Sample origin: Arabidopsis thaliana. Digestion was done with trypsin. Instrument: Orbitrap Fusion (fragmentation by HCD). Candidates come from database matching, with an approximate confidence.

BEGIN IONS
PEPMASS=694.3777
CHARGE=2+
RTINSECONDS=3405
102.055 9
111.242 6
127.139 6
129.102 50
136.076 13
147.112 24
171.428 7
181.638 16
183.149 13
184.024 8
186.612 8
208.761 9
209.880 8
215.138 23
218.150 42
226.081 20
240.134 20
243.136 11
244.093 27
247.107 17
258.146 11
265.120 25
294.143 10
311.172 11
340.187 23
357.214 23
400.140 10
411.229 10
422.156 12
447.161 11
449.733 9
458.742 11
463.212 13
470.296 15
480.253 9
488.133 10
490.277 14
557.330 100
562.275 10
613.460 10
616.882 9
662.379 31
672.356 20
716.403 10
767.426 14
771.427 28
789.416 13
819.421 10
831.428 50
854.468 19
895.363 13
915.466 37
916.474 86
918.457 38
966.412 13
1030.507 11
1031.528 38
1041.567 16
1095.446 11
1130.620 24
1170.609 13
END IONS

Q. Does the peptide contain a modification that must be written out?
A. Yes, oxidation on M5.

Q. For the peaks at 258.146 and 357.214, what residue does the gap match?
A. That is a gap of 99.068, so it matches valine (V) (residue mass 99.068).

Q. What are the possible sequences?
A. KEVIM(ox)VDPLEAK
Confidence: 99%
Could also be: none close

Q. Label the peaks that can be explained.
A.
  557.330 y5
  129.102 y1-H2O
  831.428 b7
  218.150 y2
  918.457 y8
  662.379 prec-CH4SO²⁺
  771.427 y7
  1130.620 y10
  147.112 y1
  357.214 b3
  340.187 b3-NH3
  215.138 int. LE-CO
  672.356 y6
  240.134 b2-H2O
  854.468 y8-CH4SO
  1041.567 b9
  470.296 b4
  767.426 b7-CH4SO
  1170.609 b10
  243.136 int. LE
  258.146 b2
  716.403 b6
  102.055 immonium E